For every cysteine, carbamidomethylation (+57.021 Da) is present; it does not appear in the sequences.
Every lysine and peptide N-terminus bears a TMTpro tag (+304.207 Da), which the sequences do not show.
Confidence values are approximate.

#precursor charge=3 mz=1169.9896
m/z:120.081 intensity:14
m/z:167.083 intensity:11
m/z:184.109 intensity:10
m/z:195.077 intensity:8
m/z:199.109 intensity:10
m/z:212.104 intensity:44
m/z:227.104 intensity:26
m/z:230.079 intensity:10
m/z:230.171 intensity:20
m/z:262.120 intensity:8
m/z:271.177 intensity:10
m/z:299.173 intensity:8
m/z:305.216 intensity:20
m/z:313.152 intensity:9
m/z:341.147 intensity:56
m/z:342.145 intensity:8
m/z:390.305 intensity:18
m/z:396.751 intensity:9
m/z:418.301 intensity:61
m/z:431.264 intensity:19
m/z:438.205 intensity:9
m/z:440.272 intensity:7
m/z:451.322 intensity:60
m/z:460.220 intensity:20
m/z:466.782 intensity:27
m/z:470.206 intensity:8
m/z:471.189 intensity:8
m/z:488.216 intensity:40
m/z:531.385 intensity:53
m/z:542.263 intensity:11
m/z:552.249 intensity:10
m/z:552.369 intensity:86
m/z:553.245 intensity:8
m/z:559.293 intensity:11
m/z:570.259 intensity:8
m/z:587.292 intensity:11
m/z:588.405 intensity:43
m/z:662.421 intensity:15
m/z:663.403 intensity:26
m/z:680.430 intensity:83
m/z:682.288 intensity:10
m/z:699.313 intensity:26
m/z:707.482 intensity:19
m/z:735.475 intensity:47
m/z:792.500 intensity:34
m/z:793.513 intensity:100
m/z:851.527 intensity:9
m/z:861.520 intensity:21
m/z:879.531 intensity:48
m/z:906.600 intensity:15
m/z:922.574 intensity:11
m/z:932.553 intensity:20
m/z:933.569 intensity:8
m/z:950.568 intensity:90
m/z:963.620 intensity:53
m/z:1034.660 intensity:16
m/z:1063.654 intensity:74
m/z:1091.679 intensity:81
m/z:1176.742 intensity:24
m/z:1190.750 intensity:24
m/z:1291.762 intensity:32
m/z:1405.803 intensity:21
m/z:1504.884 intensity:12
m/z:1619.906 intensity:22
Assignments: 120.081: imm(F) | 184.109: PN-CO internal | 199.109: PE-CO internal | 212.104: PN internal | 227.104: PE internal | 230.079: DN internal | 262.120: NF internal | 299.173: GAGI internal | 305.216: whole tag | 341.147: NPE internal | 390.305: a1 | 418.301: b1 | 451.322: y1 | 488.216: PENF internal | 531.385: b2 | 552.369: y2 | 588.405: b3 | 662.421: y3-H2O | 663.403: y3-NH3 | 680.430: y3 | 699.313: PNPENF internal | 707.482: a4 | 735.475: b4 | 792.500: b5 | 793.513: y4 | 861.520: b6-H2O | 879.531: b6 | 906.600: y5 | 922.574: a7 | 932.553: b7-H2O | 950.568: b7 | 963.620: y6 | 1034.660: y7 | 1063.654: b8 | 1091.679: y8 | 1176.742: b9 | 1190.750: y9 | 1291.762: b10 | 1405.803: b11 | 1504.884: b12 | 1619.906: b13
Ranking: {"LLGFGSALLDNVDPNPENFVGAGIIQTK": "99%"}
PTMs: only the fixed ones
Elemental formula: C147[13C]14H257N35[15N]4O47
Calculated monoisotopic mass: 3506.9270 Da
Precursor mass error: +5.7 ppm
Matched intensity: 85%
Bonds covered: 22 of 27
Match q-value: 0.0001
Species: Mus musculus
Stretches of unproven order: P14-F19

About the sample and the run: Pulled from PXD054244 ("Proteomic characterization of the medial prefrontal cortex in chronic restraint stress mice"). This one is from Mus musculus. Sample details: material: medial prefrontal cortex. Protease: trypsin. MS instrument: Orbitrap Fusion Lumos.